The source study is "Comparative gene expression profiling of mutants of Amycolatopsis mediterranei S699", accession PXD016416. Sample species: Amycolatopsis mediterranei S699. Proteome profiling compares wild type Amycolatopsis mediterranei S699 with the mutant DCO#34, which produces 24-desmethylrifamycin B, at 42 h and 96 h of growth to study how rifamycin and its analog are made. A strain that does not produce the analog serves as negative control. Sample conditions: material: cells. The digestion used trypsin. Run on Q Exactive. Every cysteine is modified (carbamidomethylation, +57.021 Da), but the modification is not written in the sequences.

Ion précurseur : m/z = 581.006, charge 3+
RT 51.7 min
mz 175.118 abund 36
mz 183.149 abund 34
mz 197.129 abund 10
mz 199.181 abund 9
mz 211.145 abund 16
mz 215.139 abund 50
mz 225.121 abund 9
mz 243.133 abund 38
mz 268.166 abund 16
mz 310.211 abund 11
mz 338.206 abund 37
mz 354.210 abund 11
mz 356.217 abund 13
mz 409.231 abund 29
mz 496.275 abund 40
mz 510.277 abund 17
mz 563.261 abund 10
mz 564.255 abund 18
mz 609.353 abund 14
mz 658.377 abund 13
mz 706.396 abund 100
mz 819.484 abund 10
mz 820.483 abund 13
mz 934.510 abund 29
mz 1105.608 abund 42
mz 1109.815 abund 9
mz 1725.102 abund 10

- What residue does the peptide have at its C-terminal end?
  Arginine, symbol R.

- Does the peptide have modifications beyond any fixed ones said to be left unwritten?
  No, there is none to report.

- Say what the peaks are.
  175.118 [y1+], 183.149 [internal-PL-CO], 197.129 [internal-PV], 211.145 [internal-PL], 215.139 [a2+], 225.121 [b2-H2O+], 243.133 [b2+], 268.166 [internal-PLG], 310.211 [internal-LPV], 338.206 [b3-H2O+], 356.217 [b3+], 409.231 [y3+], 496.275 [internal-PLGID], 510.277 [y4+], 706.396 [y6+], 819.484 [y7+], 934.510 [y8+]

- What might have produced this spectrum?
  ELLAPLGIDLPVTPHR
Reliability: confident, 99%
Other candidates: n/a

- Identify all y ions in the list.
  y1, y3, y4, y6, y7 and y8.

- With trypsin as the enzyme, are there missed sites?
  It has none.

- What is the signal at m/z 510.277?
  Assignment for m/z 510.277: y4+, i.e. the last 4 residues (TPHR), charge 1+.

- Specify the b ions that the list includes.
  b2 and b3.